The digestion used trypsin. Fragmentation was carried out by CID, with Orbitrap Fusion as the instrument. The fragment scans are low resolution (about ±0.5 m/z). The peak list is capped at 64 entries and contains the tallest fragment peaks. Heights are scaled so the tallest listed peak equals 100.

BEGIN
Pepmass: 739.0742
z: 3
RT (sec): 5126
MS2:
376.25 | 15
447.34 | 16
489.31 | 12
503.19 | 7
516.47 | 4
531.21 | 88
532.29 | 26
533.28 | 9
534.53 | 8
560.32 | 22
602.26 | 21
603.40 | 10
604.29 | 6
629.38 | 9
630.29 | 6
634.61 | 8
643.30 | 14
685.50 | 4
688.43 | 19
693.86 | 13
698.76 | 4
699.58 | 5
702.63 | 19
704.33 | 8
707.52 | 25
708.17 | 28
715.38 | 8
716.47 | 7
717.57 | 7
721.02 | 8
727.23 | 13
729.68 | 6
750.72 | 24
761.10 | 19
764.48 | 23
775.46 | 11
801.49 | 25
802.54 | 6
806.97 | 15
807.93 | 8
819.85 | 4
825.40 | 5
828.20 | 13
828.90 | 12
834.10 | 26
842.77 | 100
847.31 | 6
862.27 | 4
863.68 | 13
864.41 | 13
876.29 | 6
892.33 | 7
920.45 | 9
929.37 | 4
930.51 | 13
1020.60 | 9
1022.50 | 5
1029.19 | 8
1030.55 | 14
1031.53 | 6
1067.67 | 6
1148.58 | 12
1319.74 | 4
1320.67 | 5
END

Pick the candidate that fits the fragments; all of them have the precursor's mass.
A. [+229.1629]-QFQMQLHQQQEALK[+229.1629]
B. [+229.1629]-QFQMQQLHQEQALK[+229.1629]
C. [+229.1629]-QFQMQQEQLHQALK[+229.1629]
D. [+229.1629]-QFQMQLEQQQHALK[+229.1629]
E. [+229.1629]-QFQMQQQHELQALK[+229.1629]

The answer is [+229.1629]-QFQMQQQHELQALK[+229.1629], option E. b and y ion matches: 10 for A, 12 for B, 12 for C, 10 for D and 18 for E.

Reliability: 0.99
Fragment annotation: y1+ at 376.25, y2+ at 489.31, y3+ at 560.32, y4+ at 688.43, y5+ at 801.49, y6+ at 930.51, y7+ at 1067.67, y7++ at 534.53, y13++ at 929.37, b5+ at 892.33, b6+ at 1020.60, b7+ at 1148.58, b8++ at 643.30, b9++ at 708.17, b11++ at 828.90, b9-H2O++ at 698.76, b10++ or b4+ at 764.48, a5+ or b12++ at 864.41, b13++ or y13-H2O++ at 920.45, y5+ M+1 at 802.54